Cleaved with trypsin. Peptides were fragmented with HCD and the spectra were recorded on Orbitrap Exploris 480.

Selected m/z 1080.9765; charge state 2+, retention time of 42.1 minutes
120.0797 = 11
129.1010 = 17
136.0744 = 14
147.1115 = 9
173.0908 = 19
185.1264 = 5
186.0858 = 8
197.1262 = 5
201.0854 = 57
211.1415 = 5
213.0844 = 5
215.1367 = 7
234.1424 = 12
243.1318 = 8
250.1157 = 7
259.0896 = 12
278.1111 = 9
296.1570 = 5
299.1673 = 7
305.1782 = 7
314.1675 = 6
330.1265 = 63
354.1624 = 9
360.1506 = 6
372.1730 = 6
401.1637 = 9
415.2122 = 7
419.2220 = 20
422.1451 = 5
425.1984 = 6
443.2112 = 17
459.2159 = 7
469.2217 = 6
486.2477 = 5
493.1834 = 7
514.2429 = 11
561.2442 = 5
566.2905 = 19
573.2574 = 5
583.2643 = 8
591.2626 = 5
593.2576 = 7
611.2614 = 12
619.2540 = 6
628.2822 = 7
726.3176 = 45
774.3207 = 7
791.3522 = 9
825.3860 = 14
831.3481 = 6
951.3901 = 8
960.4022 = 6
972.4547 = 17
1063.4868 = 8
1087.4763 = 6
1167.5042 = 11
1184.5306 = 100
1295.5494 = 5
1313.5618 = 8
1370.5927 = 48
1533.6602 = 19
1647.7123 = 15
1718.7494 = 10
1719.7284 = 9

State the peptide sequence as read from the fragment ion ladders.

With m/z 1080.9765 and charge 2+, the precursor has a neutral mass of 2159.938 Da.

The y-ion series, read from the C-terminus, with a start of 19.018 (water plus a proton):
y1 147.1115: +128.0937 = K
y2 234.1424: +87.0309 = S
y3 305.1782: +71.0358 = A
y4 419.2220: +114.0438 = N
y5 566.2905: +147.0685 = F
y6 726.3176: +160.0271 = C(+57.02)
y7 825.3860: +99.0684 = V
y8 972.4547: +147.0687 = F
y9 1087.4763: +115.0216 = D
y10 1184.5306: +97.0543 = P
y11 1313.5618: +129.0312 = E
y12 1370.5927: +57.0309 = G
y13 1533.6602: +163.0675 = Y
y14 1647.7123: +114.0521 = N
y15 1718.7494: +71.0371 = A
What remains between the final y ion and the whole peptide (MH+)? 442.20 = a gap, left open

b ladder as read from the N-terminus, with a proton (1.007) as the base:
b2 201.0854: +200.0781 = perhaps A + E (order unknown)
b3 330.1265: +129.0411 = E
b4 443.2112: +113.0847 = L/I
b5 514.2429: +71.0317 = A
b6 628.2822: +114.0393 = N
b7 791.3522: +163.0700 = Y

The steps fix <200.0781>ELANYGEPDFVC[Carbamidomethyl]FNASK, where a mass stands for residues that they leave open. Read L as L or I.

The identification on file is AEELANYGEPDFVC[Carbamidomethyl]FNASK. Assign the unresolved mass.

200.0781 Da is AE, whose residues add up to 200.080.
Peptide mass: 2159.947 Da (calculated).

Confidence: near certain, 99%
Fragment annotation: 120.08 is imm F, 129.10 is y1-H2O, 136.07 is imm Y, 147.11 is y1, 173.09 is a2, 185.13 is int LA, 186.09 is int AN, 201.09 is b2, 213.08 is int PD, 215.14 is int EL-CO, 234.14 is y2, 243.13 is int EL, 250.12 is int NY-CO, 259.09 is int EE, 278.11 is int NY, 296.16 is int ELA-H2O, 299.17 is int LAN, 305.18 is y3, 314.17 is int ELA, 330.13 is b3, 354.16 is int EEL-H2O, 360.15 is int PDF, 372.17 is int EEL, 415.21 is a4, 419.22 is y4, 422.15 is int C[Carbamidomethyl]FN, 425.20 is b4-H2O, 443.21 is b4, 493.18 is int C[Carbamidomethyl]FNA, 514.24 is b5, 566.29 is y5, 611.26 is b6-NH3, 619.25 is int PDFVC[Carbamidomethyl], 628.28 is b6, 726.32 is y6, 774.32 is b7-NH3, 791.35 is b7, 825.39 is y7, 831.35 is b8-NH3, 972.45 is y8, 1087.48 is y9, 1167.50 is y10-NH3, 1184.53 is y10, 1295.55 is y11-H2O, 1313.56 is y11, 1370.59 is y12, 1533.66 is y13, 1647.71 is y14, 1718.75 is y15